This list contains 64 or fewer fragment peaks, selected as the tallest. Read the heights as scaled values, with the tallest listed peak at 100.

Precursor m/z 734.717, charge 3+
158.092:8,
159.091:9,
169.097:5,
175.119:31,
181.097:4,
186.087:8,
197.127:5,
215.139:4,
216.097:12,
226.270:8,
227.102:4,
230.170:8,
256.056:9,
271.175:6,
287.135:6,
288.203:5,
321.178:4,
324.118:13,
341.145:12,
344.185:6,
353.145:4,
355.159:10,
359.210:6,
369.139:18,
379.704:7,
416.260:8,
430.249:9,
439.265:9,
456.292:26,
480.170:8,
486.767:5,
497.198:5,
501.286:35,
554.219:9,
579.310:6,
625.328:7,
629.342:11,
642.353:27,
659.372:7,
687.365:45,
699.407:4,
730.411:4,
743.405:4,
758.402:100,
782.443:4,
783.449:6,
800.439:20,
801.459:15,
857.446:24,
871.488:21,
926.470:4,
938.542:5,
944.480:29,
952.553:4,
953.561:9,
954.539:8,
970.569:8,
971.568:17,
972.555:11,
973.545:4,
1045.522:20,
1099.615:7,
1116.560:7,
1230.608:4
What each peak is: 158.09 = y1-NH3; 159.09 = Imm-W; 175.12 = y1; 186.09 = internal NA; 197.13 = internal IT-H2O; 215.14 = internal IT; 216.10 = internal TN; 227.10 = internal PE; 230.17 = whole tag; 271.18 = y2-NH3; 287.14 = internal TNA; 288.20 = y2; 355.16 = internal PEQ; 359.21 = b1; 416.26 = y3; 430.25 = b2; 501.29 = b3; 625.33 = y5-NH3; 642.35 = y5; 659.37 = a4; 687.37 = b4; 730.41 = a5; 743.41 = y6; 758.40 = b5; 857.45 = y8; 871.49 = b6; 926.47 = y9-H2O; 944.48 = y9; 1045.52 = y10; 1116.56 = y11; 1230.61 = y12
Assignment: [TMT6plex]-EAAWAITNATSGGTPEQIR (0.99)
Molecular formula: C92[13C]4H153N26[15N]O32; Cleavages seen: 16 of 18; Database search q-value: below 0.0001; Order taken from the database: P15-E16

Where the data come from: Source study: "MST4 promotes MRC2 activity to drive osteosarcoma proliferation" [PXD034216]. The sample derives from Homo sapiens. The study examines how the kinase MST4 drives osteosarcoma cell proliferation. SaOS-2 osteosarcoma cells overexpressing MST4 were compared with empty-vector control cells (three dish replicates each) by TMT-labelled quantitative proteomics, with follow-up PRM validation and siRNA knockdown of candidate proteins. enzyme=trypsin. Acquisition details: instrument Orbitrap Fusion, fragmentation HCD.